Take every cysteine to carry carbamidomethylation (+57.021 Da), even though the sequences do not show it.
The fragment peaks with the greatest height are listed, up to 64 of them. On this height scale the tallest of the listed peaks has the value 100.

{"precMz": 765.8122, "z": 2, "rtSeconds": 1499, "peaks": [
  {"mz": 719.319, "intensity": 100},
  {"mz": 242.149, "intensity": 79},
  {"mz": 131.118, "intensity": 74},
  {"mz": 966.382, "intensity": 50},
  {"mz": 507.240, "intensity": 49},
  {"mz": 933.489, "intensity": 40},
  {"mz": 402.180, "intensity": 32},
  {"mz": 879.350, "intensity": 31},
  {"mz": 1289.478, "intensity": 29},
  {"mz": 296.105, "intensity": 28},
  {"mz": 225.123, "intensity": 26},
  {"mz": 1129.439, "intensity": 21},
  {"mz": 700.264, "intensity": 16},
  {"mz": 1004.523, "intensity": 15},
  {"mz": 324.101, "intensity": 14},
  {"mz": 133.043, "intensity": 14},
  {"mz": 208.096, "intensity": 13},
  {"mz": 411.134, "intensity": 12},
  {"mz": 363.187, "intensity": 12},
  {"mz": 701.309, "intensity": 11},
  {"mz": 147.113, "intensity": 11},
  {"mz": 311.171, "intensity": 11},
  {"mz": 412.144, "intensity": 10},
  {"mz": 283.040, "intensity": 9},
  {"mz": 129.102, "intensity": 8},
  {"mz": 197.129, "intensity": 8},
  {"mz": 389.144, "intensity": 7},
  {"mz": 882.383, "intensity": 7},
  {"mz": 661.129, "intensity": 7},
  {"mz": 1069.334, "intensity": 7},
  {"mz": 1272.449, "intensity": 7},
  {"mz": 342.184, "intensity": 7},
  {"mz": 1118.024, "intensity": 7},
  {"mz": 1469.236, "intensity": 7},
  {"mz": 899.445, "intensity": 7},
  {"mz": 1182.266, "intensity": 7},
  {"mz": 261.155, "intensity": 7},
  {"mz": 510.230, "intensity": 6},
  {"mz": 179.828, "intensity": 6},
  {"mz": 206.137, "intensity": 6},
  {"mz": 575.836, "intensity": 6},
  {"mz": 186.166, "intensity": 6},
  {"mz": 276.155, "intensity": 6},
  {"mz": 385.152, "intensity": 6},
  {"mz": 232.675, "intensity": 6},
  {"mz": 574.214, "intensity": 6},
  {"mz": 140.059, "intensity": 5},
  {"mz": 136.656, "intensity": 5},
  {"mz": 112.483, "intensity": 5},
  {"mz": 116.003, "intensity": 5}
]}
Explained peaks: 147.11 (y1 +K), 276.16 (y2 +E), 363.19 (y3 +S), 507.24 (y5 +GS), 719.32 (y7 +PD), 879.35 (y8 +C), 966.38 (y9 +S), 1129.44 (y10 +Y), 1289.48 (y11 +C), 242.15 (b2 +LQ), 402.18 (b3 +C), 129.10 (y1-H2O), 701.31 (y7-H2O), 1272.45 (y11-NH3), 700.26 (y12-H2O++), 225.12 (b2-NH3), 385.15 (b3-NH3), 296.11 (CY-CO internal), 324.10 (CY internal), 411.13 (CYS internal), 133.04 (immonium C(cam))
Interpretation: LQCYSCPDGSSEK (prob. 0.99)
Modifications: only the fixed ones
Chemical formula: C61H95N17O25S2
Calculated monoisotopic mass: 1529.6126 Da
Matched intensity: 64%
Backbone bonds with an ion: 9 of 12
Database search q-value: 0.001
Source protein: CD59 glycoprotein (LOC115579574, A0A671W433)
Position in protein: 25-37
Peptide ends: one end was not made by the enzyme
Order not fixed by the main ion series: L1-Q2, P7-D8, G9-S10

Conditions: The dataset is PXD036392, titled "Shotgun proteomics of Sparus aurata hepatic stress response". Sample from Sparus aurata. Sample details: material: liver; trial: net handling; time: 45 days. Proteolysis was carried out with trypsin. The measurements were made on Q Exactive.